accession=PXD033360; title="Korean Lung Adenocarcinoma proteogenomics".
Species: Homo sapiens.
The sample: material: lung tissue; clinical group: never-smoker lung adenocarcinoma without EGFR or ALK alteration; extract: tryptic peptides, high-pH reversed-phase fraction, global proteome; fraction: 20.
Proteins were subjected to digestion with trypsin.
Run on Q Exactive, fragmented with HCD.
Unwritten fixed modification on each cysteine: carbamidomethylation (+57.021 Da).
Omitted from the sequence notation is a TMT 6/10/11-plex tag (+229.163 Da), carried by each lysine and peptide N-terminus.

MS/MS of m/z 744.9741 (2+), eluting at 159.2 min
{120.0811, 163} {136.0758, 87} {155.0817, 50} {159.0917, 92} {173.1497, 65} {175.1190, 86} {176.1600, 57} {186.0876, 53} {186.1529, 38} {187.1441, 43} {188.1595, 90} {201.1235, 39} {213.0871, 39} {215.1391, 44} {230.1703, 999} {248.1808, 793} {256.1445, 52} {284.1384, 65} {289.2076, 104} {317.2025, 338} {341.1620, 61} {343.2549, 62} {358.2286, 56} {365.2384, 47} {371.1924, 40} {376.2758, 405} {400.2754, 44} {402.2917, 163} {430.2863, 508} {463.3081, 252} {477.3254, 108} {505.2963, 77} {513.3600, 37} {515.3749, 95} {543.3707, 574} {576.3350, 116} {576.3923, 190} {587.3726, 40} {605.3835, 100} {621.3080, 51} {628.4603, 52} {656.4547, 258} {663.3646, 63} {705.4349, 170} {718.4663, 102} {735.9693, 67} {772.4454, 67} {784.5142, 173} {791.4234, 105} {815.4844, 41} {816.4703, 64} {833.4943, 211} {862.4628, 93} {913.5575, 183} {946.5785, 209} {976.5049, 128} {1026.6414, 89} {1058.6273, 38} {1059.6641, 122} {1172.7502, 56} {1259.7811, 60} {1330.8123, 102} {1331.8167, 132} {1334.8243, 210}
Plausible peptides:
#1 SLLIQELSK (99%)
Modified residues: only the fixed ones | Molecular formula: C62[13C]8H123N13[15N]2O19 | Error: +0.5 ppm | Share of listed intensity explained: 59% | Bond coverage: 8 of 8 | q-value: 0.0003 | Source protein: Mediator of RNA polymerase II transcription subunit 10 (MED10, Q9BTT4) | Protein positions: 107-115 | Protein's organism: Homo sapiens | Residues the ladder does not order: none
What each peak is:
| m/z | ion |
|---|---|
| 376.2758 | y1 |
| 463.3081 | y2 |
| 576.3923 | y3 |
| 705.4349 | y4 |
| 833.4943 | y5 |
| 946.5785 | y6 |
| 1059.6641 | y7 |
| 1172.7502 | y8 |
| 317.2025 | b1 |
| 430.2863 | b2 |
| 543.3707 | b3 |
| 656.4547 | b4 |
| 784.5142 | b5 |
| 913.5575 | b6 |
| 1026.6414 | b7 |
| 815.4844 | y5-18 |
| 816.4703 | y5-17 |
| 289.2076 | a1 |
| 402.2917 | a2 |
| 515.3749 | a3 |
| 628.4603 | a4 |
| 735.9693 | prec-18^2+ |
| 201.1235 | internal LS |
| 371.1924 | internal IQE |
| 230.1703 | intact tag |
Probably mixed in: QFASQANVVGPWIQTK (3+), giving y2 477.3254, b2 505.2963, b3 576.3350, y3 605.3835, b4 663.3646, y4 718.4663, b5 791.4234, b6 862.4628, b7 976.5049, y7 1058.6273